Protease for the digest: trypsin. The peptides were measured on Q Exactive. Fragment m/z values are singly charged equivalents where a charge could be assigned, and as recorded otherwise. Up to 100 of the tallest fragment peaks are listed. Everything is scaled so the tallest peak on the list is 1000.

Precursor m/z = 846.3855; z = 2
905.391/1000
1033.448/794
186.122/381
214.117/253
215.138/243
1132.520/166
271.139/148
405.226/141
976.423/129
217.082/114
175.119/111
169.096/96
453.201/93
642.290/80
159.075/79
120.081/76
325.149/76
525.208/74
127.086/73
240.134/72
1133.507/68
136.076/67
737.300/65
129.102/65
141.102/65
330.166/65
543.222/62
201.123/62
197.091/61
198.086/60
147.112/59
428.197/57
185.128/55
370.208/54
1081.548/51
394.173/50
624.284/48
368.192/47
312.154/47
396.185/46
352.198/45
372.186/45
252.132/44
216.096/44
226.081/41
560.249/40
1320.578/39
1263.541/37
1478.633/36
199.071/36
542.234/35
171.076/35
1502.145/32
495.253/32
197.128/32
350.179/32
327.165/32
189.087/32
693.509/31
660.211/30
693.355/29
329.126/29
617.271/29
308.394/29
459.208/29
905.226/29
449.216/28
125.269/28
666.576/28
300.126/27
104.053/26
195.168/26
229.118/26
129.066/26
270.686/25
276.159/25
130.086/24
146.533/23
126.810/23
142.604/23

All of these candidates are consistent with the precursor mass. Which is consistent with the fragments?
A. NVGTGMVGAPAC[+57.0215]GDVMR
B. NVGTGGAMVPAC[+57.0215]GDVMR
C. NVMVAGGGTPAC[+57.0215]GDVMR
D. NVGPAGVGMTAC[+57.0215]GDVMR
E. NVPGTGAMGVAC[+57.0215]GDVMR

The answer is A, NVGTGMVGAPAC[+57.0215]GDVMR. Count the b and y ions that match: 15 for A, 11 for B, 7 for C, 7 for D and 6 for E.

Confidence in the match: high
Ion assignments:
y8	905.391
y10	1033.448
a2	186.122
b2	214.117
y11	1132.520
b3	271.139
y3	405.226
y9	976.423
y1	175.119
AP internal	169.096
y8++	453.201
b7-NH3	642.290
GT internal	159.075
APA internal	240.134
y6	737.300
AP-CO internal	141.102
b6-NH3	543.222
b2-NH3	197.091
GTG-H2O internal	198.086
b4	372.186
GTG internal	216.096
b6	560.249
y13	1320.578
y12	1263.541
y15	1478.633
b6-H2O	542.234
PAC[+57.0215] internal	329.126
immonium M	104.053
GA internal	129.066